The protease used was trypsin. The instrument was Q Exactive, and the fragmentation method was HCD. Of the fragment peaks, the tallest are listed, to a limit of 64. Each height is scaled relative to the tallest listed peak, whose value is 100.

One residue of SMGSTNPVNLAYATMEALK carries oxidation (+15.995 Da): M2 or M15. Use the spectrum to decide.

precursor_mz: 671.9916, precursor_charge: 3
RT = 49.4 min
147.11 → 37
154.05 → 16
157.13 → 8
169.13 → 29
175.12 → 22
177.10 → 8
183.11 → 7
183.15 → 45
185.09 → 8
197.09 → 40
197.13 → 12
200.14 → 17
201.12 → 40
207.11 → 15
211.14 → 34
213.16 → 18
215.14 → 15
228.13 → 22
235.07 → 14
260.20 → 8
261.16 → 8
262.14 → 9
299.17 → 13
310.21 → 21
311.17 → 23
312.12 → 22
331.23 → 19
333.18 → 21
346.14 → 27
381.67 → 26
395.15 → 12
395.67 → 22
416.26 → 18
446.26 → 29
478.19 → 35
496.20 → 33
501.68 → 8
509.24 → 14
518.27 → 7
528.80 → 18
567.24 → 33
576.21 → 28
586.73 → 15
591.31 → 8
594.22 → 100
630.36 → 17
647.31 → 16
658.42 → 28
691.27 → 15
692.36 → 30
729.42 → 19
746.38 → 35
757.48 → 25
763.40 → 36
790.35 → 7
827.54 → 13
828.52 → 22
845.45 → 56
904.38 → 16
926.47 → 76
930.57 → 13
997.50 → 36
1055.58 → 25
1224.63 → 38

The modification is assigned to M2: SM[Oxidation]GSTNPVNLAYATMEALK. There is a fit between b6 at 594.22, y8 at 926.47 and y11 at 1224.63 and M2, and none between b6 at 594.22, y8 at 926.47 and y11 at 1224.63 and M15.

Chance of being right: 99%
Peak assignments: y1 (147.11), b2 (235.07), y2 (260.20), internal NLA (299.17), internal NPV (311.17), y3 (331.23), b6-H2O (576.21), y5 (591.31), b6 (594.22), b7 (691.27), y6 (692.36), y7-NH3 (746.38), y7 (763.40), b8 (790.35), b9 (904.38), y8 (926.47), y9 (997.50), y11 (1224.63)